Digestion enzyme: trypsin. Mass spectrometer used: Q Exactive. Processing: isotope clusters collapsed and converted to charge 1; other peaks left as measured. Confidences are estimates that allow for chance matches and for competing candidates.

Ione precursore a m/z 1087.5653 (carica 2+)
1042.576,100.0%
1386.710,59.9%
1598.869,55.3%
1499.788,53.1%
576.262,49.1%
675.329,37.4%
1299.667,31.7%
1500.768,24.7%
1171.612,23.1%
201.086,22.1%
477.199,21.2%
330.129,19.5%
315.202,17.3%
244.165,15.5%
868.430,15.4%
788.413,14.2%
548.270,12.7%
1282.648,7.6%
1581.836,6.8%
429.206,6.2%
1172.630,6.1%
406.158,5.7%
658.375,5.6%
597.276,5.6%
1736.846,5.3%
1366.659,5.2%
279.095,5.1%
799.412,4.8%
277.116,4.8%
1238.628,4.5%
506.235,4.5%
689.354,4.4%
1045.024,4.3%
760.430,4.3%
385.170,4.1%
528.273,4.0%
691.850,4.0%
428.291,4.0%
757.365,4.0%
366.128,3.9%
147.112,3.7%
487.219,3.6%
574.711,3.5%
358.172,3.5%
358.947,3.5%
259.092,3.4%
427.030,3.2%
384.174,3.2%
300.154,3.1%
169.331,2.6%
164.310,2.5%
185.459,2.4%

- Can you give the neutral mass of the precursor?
  M = (m/z − 1.00728) × 2 = 2173.116 Da.

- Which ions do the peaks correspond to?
  147.11 y1 +K, 244.17 y2 +P, 315.20 y3 +A, 428.29 y4 +I, 658.38 y6 +ET, 1042.58 y10, 1171.61 y11 +E, 1299.67 y12 +Q, 1386.71 y13 +S, 1499.79 y14 +L, 1598.87 y15 +V, 201.09 b2 +AE, 330.13 b3 +E, 477.20 b4 +F, 576.26 b5 +V, 675.33 b6 +V, 788.41 b7 +L, 1282.65 y12-NH3, 1581.84 y15-NH3, 548.27 a5, 259.09 internal EE, 277.12 internal EF, 406.16 internal EEF

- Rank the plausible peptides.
  AEEFVVLSQEPSVTETIAPK
Est. probability: 99%